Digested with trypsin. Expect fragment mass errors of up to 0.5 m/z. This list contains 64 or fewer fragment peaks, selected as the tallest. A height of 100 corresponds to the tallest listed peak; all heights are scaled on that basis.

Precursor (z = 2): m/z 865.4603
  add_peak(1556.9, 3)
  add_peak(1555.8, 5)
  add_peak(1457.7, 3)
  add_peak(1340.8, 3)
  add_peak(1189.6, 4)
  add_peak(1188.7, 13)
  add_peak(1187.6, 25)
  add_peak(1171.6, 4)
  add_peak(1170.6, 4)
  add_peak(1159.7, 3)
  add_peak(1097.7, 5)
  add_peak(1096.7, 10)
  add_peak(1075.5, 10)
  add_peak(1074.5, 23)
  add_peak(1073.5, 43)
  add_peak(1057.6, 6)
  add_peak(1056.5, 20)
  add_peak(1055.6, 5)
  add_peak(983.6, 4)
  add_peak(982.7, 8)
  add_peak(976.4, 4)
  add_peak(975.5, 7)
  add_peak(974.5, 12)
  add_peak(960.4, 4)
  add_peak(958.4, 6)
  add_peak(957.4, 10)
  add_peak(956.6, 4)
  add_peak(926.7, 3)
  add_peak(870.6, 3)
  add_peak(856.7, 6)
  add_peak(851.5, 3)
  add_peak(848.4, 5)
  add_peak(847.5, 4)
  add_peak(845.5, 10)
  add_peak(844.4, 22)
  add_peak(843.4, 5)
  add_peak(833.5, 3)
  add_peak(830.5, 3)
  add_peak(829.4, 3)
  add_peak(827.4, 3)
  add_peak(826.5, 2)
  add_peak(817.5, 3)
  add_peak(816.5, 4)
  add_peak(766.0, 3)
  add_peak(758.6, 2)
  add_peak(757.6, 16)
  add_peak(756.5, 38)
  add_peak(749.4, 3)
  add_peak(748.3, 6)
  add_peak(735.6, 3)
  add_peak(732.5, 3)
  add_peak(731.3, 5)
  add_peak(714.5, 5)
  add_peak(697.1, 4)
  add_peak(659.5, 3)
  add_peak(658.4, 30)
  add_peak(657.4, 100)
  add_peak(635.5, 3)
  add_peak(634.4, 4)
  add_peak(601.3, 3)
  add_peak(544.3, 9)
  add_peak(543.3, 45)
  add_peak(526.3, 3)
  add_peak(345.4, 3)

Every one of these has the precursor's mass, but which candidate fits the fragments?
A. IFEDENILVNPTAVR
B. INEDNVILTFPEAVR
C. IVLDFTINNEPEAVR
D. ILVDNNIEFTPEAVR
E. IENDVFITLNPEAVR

Option A.

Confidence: 99%
Fragment ions: y5-NH3+ (526.3), y5+ (543.3), y5+ isotope (544.3), b5+ (634.4), y6+ (657.4), y6+ isotope (658.4), b6-NH3+ (731.3), b6+ (748.3), b6+ isotope (749.4), y7+ (756.5), y7+ isotope (757.6), a7+ (833.5), b7-H2O+ (843.4), b7-NH3+ (844.4), b7-NH3+ isotope (845.5), y8-H2O+ (851.5), b8-H2O+ (956.6), b8-NH3+ (957.4), b8-NH3+ isotope (958.4), b8+ (974.5), b8+ isotope (975.5), y9+ (982.7), y9+ isotope (983.6), b9-H2O+ (1055.6), b9-NH3+ (1056.5), b9-NH3+ isotope (1057.6), b9+ (1073.5), b9+ isotope (1074.5), y10+ (1096.7), y10+ isotope (1097.7), a10+ (1159.7), b10-NH3+ (1170.6), b10+ (1187.6), b10+ isotope (1188.7), y12+ (1340.8), b14+ (1555.8), b14+ isotope (1556.9)